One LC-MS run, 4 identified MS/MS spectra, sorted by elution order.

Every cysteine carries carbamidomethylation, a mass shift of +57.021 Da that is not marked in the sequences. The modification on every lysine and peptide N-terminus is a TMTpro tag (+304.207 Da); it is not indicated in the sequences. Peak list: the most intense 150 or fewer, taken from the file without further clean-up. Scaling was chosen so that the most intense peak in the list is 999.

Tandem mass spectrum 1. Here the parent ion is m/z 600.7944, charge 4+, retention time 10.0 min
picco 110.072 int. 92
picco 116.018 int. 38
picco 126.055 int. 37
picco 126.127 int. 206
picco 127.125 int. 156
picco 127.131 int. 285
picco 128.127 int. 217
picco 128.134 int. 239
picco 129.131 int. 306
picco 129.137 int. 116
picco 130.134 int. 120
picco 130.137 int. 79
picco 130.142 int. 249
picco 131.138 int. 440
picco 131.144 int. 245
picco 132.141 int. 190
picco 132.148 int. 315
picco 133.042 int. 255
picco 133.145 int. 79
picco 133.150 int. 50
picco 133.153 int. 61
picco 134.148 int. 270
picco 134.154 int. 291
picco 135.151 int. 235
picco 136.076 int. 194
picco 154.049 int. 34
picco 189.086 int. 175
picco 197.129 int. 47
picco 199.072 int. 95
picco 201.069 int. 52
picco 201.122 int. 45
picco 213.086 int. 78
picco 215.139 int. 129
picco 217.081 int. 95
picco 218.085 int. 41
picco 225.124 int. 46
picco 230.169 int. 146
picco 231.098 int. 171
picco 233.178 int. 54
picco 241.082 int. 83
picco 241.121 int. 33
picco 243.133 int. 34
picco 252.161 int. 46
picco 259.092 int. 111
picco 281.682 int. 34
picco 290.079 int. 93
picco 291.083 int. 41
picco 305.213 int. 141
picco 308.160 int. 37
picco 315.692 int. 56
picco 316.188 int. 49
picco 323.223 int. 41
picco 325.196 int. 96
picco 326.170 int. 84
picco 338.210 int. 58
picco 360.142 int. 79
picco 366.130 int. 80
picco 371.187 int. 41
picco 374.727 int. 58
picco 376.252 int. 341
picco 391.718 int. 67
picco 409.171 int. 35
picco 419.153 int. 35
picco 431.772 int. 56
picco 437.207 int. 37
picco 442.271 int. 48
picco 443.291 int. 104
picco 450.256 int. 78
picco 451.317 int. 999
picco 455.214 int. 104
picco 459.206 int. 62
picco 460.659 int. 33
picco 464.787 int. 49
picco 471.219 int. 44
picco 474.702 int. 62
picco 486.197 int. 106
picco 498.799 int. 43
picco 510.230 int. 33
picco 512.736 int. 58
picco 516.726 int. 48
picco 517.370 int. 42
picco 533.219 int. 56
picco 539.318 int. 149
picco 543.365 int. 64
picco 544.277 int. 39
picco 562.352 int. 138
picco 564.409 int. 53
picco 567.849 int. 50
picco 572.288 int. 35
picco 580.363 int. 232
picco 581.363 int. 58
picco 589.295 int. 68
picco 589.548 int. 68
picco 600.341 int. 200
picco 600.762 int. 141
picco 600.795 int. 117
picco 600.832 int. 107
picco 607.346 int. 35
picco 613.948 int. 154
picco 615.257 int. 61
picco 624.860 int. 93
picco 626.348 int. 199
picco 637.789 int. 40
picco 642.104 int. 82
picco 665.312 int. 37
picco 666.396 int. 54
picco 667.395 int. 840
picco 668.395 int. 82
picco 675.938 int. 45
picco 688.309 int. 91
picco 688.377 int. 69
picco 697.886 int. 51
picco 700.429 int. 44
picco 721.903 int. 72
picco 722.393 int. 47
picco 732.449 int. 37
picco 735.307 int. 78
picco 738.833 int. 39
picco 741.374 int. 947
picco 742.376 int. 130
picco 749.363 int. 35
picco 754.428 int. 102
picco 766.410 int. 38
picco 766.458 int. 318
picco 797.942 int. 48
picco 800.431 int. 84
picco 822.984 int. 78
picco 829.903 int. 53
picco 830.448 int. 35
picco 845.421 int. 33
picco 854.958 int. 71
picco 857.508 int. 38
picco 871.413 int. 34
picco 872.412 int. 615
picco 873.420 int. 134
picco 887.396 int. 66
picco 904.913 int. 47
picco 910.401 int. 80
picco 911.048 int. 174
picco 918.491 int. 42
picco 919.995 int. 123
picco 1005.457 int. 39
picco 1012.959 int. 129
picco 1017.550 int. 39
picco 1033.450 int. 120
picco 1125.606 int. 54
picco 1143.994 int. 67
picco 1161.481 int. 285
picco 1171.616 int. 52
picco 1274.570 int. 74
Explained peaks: 451.317 y1; 741.374 b4; 667.395 y3; 872.412 b5; 131.138 reporter; 376.252 b1; 766.458 y4; 132.148 reporter; 129.131 reporter; 134.154 reporter; 127.131 reporter; 1161.481 b7; 134.148 reporter; 133.042 imm. C(cam); 130.142 reporter; 131.144 reporter; 128.134 reporter; 135.151 reporter; 580.363 y2; 128.127 reporter; 126.127 reporter; 626.348 b3; 136.076 imm. Y; 132.141 reporter; 189.086 internal-SE-CO; 231.098 internal-TE; 127.125 reporter; 539.318 b2; 305.213 whole tag; 562.352 y2-H2O; 873.420 b5 isotope; 742.376 b4 isotope; 215.139 internal-LT; 130.134 reporter; 129.137 reporter; 259.092 internal-EE; 325.196 y3-H2O++; 199.072 internal-SE-H2O; 217.081 internal-SE; 290.079 internal-CE; 241.082 internal-EE-H2O; 668.395 y3 isotope; 366.130 internal-YSD; 360.142 internal-TEE; 133.145 reporter; 130.137 reporter; 213.086 internal-TE-H2O; 1274.570 b8; 459.206 internal-TEEV; 133.153 reporter; 374.727 y4-H2O++; 581.363 y2 isotope; 1125.606 y7; 829.903 y11++; 133.150 reporter; 197.129 internal-LT-H2O; 225.124 internal-EL-H2O; 291.083 internal-CE isotope; 243.133 internal-EL; 281.682 y2-H2O++
Top candidate: AYSDMCELTEEVSEK with an M+1 precursor
Confidence: high
Other candidates: none
Modified residues: only the fixed ones

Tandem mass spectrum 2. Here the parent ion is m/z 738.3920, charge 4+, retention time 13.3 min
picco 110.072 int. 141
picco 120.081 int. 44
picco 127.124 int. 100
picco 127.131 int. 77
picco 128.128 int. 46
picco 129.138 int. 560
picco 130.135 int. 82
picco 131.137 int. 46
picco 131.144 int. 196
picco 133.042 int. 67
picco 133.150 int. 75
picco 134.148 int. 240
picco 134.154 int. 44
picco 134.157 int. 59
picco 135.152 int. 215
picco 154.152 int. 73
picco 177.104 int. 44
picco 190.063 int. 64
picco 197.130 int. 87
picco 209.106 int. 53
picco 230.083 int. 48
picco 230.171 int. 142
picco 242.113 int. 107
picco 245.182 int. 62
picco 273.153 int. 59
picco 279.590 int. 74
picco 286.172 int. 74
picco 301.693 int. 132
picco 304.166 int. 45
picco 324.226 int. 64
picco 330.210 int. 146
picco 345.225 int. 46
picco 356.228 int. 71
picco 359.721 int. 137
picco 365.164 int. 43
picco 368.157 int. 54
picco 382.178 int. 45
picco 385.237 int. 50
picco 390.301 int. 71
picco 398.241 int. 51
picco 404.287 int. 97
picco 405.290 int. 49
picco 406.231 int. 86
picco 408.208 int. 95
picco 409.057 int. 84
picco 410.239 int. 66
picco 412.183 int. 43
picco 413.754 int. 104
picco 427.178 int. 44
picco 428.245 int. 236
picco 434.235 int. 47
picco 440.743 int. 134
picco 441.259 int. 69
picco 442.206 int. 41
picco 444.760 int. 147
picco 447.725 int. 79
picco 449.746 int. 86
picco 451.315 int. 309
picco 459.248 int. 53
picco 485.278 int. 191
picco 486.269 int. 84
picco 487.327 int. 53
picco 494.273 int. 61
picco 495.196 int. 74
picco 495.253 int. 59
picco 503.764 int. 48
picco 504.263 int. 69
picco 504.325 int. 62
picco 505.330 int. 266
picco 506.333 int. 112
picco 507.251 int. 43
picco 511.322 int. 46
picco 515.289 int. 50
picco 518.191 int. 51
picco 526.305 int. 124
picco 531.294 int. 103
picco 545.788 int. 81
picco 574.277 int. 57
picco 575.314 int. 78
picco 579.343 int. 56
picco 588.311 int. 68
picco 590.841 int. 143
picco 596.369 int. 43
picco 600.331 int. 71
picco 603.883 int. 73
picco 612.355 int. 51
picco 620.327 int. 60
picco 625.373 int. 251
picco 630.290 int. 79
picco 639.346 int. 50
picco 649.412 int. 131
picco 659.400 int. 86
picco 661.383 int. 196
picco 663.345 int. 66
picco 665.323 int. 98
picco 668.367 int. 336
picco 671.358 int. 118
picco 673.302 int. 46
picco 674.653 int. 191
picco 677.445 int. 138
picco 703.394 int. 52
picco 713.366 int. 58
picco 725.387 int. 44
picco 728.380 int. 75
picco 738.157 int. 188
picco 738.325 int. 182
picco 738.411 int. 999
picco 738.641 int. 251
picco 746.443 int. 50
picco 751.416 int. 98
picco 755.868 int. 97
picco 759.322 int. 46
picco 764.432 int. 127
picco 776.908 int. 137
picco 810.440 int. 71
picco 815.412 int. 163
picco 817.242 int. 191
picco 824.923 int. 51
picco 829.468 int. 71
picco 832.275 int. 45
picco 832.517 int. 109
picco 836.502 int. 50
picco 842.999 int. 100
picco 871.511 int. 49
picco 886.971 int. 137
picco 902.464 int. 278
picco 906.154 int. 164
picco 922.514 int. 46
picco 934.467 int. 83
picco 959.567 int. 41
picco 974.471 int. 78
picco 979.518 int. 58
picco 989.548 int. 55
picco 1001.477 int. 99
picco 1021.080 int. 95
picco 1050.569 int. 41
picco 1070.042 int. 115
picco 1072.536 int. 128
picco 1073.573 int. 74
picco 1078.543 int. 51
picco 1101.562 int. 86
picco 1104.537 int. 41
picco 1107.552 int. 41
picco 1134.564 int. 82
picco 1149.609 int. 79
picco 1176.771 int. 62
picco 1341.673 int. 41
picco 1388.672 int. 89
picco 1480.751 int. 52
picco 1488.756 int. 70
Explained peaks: 129.138 reporter; 668.367 y3; 451.315 y1; 505.330 b2; 134.148 reporter; 135.152 reporter; 131.144 reporter; 815.412 y4; 886.971 y15++; 1072.536 y7; 671.358 y10++; 506.333 b2 isotope; 127.124 reporter; 404.287 b1; 408.208 y4++; 659.400 b4; 130.135 reporter; 127.131 reporter; 728.380 y12++; 133.150 reporter; 829.468 b6-H2O; 133.042 imm. C(cam); 134.157 reporter; 1078.543 b8; 746.443 b5; 405.290 b1 isotope; 131.137 reporter; 128.128 reporter; 120.081 imm. F; 134.154 reporter
Top candidate: VTPGSTCAVFGLGGVGLSAVM[+15.9949]GCK with an M+1 precursor
Confidence: fairly high
Other candidates: none
Modified residues: oxidation on M21

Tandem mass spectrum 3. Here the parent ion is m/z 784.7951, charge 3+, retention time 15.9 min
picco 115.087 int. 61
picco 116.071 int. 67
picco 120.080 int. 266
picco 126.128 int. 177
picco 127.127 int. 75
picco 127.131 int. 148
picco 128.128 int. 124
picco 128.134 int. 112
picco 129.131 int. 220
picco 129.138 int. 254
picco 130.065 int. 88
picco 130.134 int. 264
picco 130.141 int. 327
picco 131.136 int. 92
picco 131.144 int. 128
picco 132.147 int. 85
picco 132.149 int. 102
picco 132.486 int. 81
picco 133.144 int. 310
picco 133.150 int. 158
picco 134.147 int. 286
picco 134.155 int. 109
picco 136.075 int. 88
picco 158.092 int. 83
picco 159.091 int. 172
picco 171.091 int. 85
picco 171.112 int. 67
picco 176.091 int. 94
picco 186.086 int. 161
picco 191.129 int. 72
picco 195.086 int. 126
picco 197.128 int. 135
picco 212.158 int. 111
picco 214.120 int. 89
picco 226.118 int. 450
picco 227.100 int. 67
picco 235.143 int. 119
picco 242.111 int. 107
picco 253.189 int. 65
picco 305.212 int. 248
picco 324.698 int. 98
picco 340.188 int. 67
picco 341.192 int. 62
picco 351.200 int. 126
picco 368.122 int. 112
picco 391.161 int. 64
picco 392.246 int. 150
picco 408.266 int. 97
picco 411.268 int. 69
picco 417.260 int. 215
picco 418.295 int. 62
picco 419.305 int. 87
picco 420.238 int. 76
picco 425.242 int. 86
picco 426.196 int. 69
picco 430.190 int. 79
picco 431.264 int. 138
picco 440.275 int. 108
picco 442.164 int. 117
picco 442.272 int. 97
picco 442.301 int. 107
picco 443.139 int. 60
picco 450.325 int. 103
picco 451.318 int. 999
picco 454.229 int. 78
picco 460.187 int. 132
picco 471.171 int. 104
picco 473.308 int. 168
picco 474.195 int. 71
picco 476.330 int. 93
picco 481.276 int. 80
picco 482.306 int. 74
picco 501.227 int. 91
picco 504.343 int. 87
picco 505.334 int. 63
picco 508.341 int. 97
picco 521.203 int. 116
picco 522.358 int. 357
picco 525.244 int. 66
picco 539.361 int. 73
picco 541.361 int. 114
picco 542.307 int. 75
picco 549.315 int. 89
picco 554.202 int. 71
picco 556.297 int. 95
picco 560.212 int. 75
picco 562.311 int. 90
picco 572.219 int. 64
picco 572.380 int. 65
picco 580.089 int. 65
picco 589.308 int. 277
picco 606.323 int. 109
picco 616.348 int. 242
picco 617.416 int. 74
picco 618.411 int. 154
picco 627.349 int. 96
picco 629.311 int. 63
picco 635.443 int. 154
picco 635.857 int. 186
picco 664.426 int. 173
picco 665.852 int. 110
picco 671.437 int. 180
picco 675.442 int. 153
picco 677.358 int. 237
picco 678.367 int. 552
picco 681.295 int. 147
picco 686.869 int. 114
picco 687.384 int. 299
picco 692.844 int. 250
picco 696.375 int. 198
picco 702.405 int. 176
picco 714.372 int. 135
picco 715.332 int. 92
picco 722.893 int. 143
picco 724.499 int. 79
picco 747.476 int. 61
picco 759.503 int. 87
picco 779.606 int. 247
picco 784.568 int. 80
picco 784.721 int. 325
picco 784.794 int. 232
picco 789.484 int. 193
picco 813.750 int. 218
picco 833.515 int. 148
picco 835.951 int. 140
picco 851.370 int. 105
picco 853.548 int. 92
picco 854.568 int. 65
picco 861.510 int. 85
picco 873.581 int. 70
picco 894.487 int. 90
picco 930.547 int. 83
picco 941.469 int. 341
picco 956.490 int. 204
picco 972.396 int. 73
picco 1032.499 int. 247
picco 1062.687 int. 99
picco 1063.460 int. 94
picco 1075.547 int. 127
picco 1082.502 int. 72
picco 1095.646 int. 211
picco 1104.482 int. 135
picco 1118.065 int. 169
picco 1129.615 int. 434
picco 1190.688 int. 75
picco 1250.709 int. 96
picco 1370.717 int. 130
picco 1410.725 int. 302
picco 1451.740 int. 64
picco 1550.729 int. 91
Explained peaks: 451.318 y1; 522.358 y2; 130.141 reporter; 133.144 reporter; 134.147 reporter; 130.134 reporter; 129.138 reporter; 305.212 whole tag; 784.794 p+++; 129.131 reporter; 126.128 reporter; 664.426 y4; 159.091 imm. W; 133.150 reporter; 618.411 b3; 675.442 b4; 392.246 b1; 127.131 reporter; 833.515 a5; 131.144 reporter; 128.128 reporter; 128.134 reporter; 134.155 reporter; 132.149 reporter; 1062.687 y8; 131.136 reporter; 504.343 y2-H2O; 132.147 reporter; 861.510 b5; 930.547 b6-H2O; 127.127 reporter; 873.581 y6-NH3; 505.334 b2
Top candidate: SLLGWSDGGITALIAAAK
Confidence: fairly high
Other candidates: none
Modified residues: only the fixed ones

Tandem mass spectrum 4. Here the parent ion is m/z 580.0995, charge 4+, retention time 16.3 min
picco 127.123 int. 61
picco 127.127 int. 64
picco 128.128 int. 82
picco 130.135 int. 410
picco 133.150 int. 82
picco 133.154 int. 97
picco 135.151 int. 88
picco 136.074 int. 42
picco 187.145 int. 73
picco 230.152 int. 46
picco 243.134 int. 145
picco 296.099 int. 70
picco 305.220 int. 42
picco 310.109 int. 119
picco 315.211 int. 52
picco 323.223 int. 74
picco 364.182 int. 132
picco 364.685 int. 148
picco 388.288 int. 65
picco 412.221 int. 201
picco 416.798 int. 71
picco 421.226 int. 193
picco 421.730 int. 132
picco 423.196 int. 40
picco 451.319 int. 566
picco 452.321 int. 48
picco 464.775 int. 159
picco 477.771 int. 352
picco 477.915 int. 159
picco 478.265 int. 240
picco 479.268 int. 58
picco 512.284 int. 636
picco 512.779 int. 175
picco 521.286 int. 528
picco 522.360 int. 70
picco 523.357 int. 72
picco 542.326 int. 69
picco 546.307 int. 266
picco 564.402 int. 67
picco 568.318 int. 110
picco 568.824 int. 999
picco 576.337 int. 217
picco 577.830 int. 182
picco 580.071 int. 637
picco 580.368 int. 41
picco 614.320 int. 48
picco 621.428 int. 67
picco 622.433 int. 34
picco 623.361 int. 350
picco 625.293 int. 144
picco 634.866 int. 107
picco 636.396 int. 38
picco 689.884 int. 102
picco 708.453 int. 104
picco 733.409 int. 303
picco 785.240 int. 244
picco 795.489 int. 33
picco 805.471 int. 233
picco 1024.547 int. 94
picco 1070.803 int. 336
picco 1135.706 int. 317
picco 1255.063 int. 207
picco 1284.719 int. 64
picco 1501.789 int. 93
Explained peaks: 568.824 b8-H2O++; 512.284 b7-H2O++; 451.319 y1; 521.286 b7++; 130.135 reporter; 477.771 b6++; 412.221 b5-H2O++; 421.226 b5++; 577.830 b8++; 512.779 b7-NH3++; 364.685 b4++; 243.134 internal-LE; 421.730 b5++ isotope; 708.453 y4; 689.884 b10-H2O++; 133.154 reporter; 1024.547 b7-NH3; 135.151 reporter; 133.150 reporter; 128.128 reporter; 621.428 y3; 564.402 y2; 127.127 reporter; 127.123 reporter; 614.320 b3; 452.321 y1 isotope; 622.433 y3 isotope
Top candidate: DGHNLISLLEVLSGIK with an M+1 precursor
Confidence: high
Other candidates: none
Modified residues: only the fixed ones

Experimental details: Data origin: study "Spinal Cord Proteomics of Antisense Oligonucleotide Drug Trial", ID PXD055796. The sample originates from Homo sapiens. Recorded for this sample: run type: fraction series; material: spinal cord tissue; extract: high-pH reversed-phase peptide fraction; fraction: 43. Cleavage enzyme: trypsin. MS/MS on Orbitrap Astral, fragmentation by HCD.